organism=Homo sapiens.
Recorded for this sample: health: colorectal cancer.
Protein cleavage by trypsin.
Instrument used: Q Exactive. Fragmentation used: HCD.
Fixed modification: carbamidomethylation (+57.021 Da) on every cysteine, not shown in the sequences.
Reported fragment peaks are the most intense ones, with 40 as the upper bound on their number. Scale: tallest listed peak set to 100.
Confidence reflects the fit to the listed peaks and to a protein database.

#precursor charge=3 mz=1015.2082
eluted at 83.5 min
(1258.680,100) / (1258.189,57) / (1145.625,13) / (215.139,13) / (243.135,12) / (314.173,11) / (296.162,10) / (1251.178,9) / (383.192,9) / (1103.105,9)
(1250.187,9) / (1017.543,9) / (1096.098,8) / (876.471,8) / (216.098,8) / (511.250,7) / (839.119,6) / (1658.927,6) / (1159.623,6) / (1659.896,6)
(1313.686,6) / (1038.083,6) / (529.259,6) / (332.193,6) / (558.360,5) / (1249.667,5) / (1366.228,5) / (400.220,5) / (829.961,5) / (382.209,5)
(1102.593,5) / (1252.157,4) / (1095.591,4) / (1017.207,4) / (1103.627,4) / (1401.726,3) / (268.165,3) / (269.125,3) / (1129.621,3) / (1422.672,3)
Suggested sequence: unknown
Neutral mass: 3042.603 Da